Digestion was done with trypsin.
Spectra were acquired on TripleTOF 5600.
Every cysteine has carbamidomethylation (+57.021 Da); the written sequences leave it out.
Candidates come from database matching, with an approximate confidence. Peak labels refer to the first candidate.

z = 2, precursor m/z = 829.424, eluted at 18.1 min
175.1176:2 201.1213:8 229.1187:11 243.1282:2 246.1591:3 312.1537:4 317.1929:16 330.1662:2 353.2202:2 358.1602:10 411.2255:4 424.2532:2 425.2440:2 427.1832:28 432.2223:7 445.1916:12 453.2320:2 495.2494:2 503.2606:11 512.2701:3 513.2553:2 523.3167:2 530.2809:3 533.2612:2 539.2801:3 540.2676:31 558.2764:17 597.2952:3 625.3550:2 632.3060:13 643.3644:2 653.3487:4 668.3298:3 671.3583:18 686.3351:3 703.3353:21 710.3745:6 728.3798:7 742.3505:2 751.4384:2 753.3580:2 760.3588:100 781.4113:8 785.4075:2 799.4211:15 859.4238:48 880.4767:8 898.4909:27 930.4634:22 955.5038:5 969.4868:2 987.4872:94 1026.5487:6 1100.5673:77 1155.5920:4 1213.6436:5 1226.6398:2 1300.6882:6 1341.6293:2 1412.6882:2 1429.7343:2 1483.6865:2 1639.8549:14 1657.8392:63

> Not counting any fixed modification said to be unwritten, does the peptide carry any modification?
No, nothing to report.

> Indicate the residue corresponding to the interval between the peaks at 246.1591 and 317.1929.
Observed difference: 71.0338. Matching residue: alanine (A). Residue mass: 71.0371.

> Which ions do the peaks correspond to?
y8 = 760.3588 | y11 = 987.4872 | y12 = 1100.5673 | precursor = 1657.8392 | y9 = 859.4238 | b5-18 = 540.2676 | b4-18 = 427.1832 | b9 = 898.4909 | y10 = 930.4634 | y7 = 703.3353 | b6 = 671.3583 | b5 = 558.2764 | y3 = 317.1929 | b8 = 799.4211 | y6 = 632.3060 | b4 = 445.1916 | b2 = 229.1187 | y5 = 503.2606 | b3 = 358.1602 | b9-18 = 880.4767 | b8-18 = 781.4113 | a2 = 201.1213 | b7 = 728.3798 | y4 = 432.2223 | y14 = 1300.6882 | b11 = 1026.5487 | b7-18 = 710.3745 | y13 = 1213.6436 | b10 = 955.5038 | b6-18 = 653.3487 | b12 = 1155.5920 | y2 = 246.1591 | a5 = 530.2809 | a3 = 330.1662 | y8-18 = 742.3505 | a6 = 643.3644 | b15 = 1412.6882 | y15 = 1429.7343 | y1 = 175.1176 | y11-18 = 969.4868 | b14 = 1341.6293 | b13 = 1226.6398

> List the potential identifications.
DIESILGAVGAEADAAR
Estimated confidence: very high

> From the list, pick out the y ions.
y1, y2, y3, y4, y5, y6, y7, y8, y9, y10, y11, y12, y13, y14 and y15.

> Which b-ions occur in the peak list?
b2, b3, b4, b5, b6, b7, b8, b9, b10, b11, b12, b13, b14 and b15.